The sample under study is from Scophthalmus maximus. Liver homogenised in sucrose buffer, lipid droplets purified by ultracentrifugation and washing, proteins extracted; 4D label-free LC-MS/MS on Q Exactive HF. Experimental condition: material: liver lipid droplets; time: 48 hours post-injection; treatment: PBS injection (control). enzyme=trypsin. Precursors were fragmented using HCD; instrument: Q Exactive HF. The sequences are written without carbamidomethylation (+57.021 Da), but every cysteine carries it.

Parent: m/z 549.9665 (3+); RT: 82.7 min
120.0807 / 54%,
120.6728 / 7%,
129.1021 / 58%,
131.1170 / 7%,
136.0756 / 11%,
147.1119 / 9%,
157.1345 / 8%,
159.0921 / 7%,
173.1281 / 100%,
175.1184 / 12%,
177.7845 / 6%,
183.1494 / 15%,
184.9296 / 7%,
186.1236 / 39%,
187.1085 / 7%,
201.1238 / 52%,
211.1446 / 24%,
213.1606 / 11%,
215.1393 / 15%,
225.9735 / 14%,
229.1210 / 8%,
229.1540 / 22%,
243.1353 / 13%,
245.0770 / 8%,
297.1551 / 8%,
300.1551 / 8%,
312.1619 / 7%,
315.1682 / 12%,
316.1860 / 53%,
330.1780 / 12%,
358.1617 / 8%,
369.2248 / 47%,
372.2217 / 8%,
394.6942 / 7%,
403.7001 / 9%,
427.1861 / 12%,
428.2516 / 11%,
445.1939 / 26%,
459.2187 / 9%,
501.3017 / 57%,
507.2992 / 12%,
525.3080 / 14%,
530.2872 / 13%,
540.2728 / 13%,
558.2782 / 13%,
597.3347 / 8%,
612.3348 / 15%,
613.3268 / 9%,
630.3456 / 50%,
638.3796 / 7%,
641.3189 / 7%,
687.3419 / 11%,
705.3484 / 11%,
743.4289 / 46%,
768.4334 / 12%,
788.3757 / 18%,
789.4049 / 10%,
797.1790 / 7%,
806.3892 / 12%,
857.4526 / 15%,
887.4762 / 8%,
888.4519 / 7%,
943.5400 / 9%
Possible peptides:
1) SLEDIFTVLEGKPLS	0.99
Modifications: none | Formula: C75H122N16O25 | Precursor error: +0.6 ppm | Bond coverage: 9 of 14 | Neutral mass: 1646.878 Da
Fragment ions: 120.0807 -> immonium F, 173.1281 -> a(2), 183.1494 -> internal PL-CO, 186.1236 -> internal GK, 201.1238 -> b(2), 211.1446 -> internal PL, 213.1606 -> internal VL, 215.1393 -> internal LE-CO, 243.1353 -> internal LE, 245.0770 -> internal ED, 297.1551 -> internal EGK-H2O, 300.1551 -> internal LEG, 315.1682 -> internal EGK, 316.1860 -> y(3), 358.1617 -> internal LED, 372.2217 -> y(7)++, 427.1861 -> b(4)-H2O, 428.2516 -> internal LEGK, 445.1939 -> b(4), 501.3017 -> y(5), 540.2728 -> b(5)-H2O, 558.2782 -> b(5), 612.3348 -> y(6)-H2O, 613.3268 -> y(6)-NH3, 630.3456 -> y(6), 687.3419 -> b(6)-H2O, 705.3484 -> b(6), 743.4289 -> y(7), 788.3757 -> b(7)-H2O, 806.3892 -> b(7), 943.5400 -> y(9)